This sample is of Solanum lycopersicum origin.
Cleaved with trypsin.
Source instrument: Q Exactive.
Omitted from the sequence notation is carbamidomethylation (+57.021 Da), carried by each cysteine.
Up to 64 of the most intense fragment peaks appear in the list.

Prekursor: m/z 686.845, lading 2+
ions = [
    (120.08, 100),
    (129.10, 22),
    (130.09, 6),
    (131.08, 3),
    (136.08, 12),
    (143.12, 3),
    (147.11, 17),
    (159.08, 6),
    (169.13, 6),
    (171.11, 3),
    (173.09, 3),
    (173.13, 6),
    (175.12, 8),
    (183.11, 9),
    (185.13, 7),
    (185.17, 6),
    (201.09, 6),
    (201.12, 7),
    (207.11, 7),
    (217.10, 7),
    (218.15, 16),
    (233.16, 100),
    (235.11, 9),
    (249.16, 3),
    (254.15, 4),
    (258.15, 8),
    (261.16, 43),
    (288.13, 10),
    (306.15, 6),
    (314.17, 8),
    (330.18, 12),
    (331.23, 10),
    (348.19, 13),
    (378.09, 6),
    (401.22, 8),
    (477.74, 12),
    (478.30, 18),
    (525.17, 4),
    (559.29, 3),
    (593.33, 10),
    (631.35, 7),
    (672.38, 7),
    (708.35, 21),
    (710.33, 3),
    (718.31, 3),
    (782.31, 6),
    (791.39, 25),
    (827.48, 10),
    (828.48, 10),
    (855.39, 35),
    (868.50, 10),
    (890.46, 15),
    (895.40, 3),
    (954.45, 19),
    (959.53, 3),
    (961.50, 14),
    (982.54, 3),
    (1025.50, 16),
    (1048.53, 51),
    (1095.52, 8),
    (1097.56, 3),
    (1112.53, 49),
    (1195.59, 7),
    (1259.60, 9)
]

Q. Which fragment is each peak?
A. [(120.08, "immonium F"), (129.10, "y(1)-H2O"), (130.09, "y(1)-NH3"), (131.08, "int(SA-CO)"), (143.12, "int(AV-CO)"), (147.11, "y(1)"), (159.08, "int(SA)"), (171.11, "int(AV)"), (185.13, "int(LA)"), (201.12, "y(2)-NH3"), (207.11, "int(FS-CO)"), (217.10, "int(FS-H2O)"), (218.15, "y(2)"), (233.16, "a(2)"), (235.11, "int(FS)"), (258.15, "int(SAV)"), (261.16, "b(2)"), (288.13, "int(FSA-H2O)"), (306.15, "int(FSA)"), (330.18, "b(3)-H2O"), (331.23, "y(3)"), (348.19, "b(3)"), (378.09, "int(M(+15.99)DD)"), (401.22, "b(4)-H2O"), (477.74, "y(8) 2+"), (478.30, "y(4)"), (525.17, "int(M(+15.99)DDF)"), (593.33, "y(5)"), (708.35, "y(6)"), (791.39, "y(7)-CH4SO"), (855.39, "y(7)"), (890.46, "y(8)-CH4SO"), (895.40, "b(8)"), (954.45, "y(8)"), (961.50, "y(9)-CH4SO"), (1025.50, "y(9)"), (1048.53, "y(10)-CH4SO"), (1112.53, "y(10)"), (1195.59, "y(11)-CH4SO"), (1259.60, "y(11)")]

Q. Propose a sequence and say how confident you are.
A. IFSAVM(+15.99)DDFLAK
Assignment confidence: 99%
Another precursor seems to contribute: VTAELLFGKDNPVLQQQR/3 at m/z 686.04, with y(1) 175.12, y(4) 559.29, y(5) 672.38, y(7) 868.50, y(8) 982.54